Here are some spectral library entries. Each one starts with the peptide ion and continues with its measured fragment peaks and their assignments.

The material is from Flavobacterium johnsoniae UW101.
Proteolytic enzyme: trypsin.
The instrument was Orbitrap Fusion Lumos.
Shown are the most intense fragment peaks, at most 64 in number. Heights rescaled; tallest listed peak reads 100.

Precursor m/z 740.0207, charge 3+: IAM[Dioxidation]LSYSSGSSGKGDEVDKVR
157.133 37 a(2)+
160.860 5
161.434 5
175.118 36 y(1)+
185.119 7
185.127 42 b(2)+
186.123 14 int(GK)
202.533 6
210.105 6
214.081 10
223.106 18 int(SY-CO)
235.074 38 int(AM[Dioxidation])
249.125 28 int(M[Dioxidation]L-CO)
251.102 9 int(SY)
274.186 12 y(2)+
277.120 13 int(M[Dioxidation]L)
301.111 7
301.187 7
338.133 8 int(SYS)
346.141 13 int(M[Dioxidation]LS-H2O)
348.157 100 b(3)+
364.151 9 int(M[Dioxidation]LS)
390.167 10
402.280 51 y(3)+
417.180 10
487.134 7
616.373 13 y(5)+
667.335 15 y(13)++
710.853 17 y(14)++
717.849 9
745.348 9
745.413 21 y(6)+
754.366 33 y(15)++
754.867 40 y(15)++ isotope
783.359 17
835.897 29 y(16)++
836.400 36 y(16)++ isotope
860.441 14 y(7)+
870.410 16 y(17)-H2O++
879.414 54 y(17)++
917.463 67 y(8)+
930.426 20
936.454 15
1003.456 9
1017.468 40 y(19)++
1045.454 13
1052.987 31 y(20)++
1093.235 7
1102.580 22 y(10)+
1172.574 10 y(11)-NH3+
1189.611 27 y(11)+
1224.856 8
1276.647 8 y(12)+
1333.663 25 y(13)+
1420.695 23 y(14)+
1507.721 24 y(15)+
How sure: probable

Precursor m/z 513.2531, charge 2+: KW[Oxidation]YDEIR
101.106 5 a(1)+
129.101 49
130.064 2
136.075 3 imm Y
147.112 2
151.085 2
157.075 2
158.091 4 y(1)-NH3+
175.085 18
175.118 22 y(1)+
185.070 2
215.138 11 int(EI-CO)
243.133 6 int(EI)
244.165 5
245.076 2 int(DE)
247.143 2
268.143 2
271.175 5 y(2)-NH3+
279.096 2 int(YD)
286.153 7
288.202 42 y(2)+
293.127 2
296.138 11
313.165 14 b(2)-H2O+
314.148 5 b(2)-NH3+
320.138 3
331.175 8 b(2)+
338.148 7 int(W[Oxidation]Y-CO)
348.133 2
366.142 3 int(W[Oxidation]Y)
392.222 2
399.233 3 y(3)-H2O+
407.226 5
408.138 5 int(YDE)
417.243 27 y(3)+
440.201 19 y(6)-H2O++
447.737 3
463.158 2
481.169 2 int(W[Oxidation]YD)
494.236 2 b(3)+
495.735 2
504.248 6 precursor-H2O++
504.744 9 precursor-NH3++
515.243 3 y(4)-NH3+
532.269 22 y(4)+
535.319 2
540.279 6
592.199 5
610.209 3 int(W[Oxidation]YDE)
651.310 3
669.319 2
678.305 4 y(5)-NH3+
682.389 3
695.331 100 y(5)+
721.295 2
738.305 3 b(5)+
783.435 11
830.394 2
862.367 3
879.393 21 y(6)-H2O+
894.466 2
897.404 95 y(6)+
907.388 4
912.475 5
How sure: probable